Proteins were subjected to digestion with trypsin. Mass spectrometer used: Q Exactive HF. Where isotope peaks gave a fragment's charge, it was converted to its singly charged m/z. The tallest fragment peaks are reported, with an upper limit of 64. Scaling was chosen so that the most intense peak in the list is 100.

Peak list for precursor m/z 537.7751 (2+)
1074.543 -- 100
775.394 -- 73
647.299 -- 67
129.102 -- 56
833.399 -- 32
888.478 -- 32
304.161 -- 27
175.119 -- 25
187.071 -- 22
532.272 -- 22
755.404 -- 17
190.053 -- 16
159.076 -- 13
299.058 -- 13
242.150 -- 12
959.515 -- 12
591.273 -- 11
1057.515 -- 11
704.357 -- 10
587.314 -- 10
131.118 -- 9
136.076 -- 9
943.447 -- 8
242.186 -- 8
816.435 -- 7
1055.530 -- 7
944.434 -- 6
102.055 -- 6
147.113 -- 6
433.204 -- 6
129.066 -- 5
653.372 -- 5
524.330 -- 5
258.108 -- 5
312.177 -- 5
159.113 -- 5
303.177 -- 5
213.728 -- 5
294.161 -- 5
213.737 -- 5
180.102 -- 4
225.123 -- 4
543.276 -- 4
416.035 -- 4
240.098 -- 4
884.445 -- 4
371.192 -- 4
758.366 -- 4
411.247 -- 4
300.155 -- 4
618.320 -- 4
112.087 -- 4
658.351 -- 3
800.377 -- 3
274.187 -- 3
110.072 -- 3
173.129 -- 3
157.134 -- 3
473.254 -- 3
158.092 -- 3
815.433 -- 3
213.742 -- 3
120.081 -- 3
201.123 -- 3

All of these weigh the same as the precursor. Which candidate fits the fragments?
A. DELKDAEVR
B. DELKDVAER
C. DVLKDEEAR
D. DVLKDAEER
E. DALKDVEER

DALKDVEER, choice E. b and y ions with a match: 3 for A, 3 for B, 2 for C, 4 for D and 11 for E.

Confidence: almost certain, 99%
Assigned peaks: 1074.543 (precursor) | 775.394 (y6) | 647.299 (y5) | 888.478 (y7) | 304.161 (y2) | 175.119 (y1) | 187.071 (b2) | 532.272 (y4) | 159.076 (a2) | 959.515 (y8) | 102.055 (imm E) | 433.204 (y3) | 543.276 (b5) | 758.366 (y6-NH3) | 300.155 (b3) | 112.087 (imm R-NH3) | 158.092 (y1-NH3)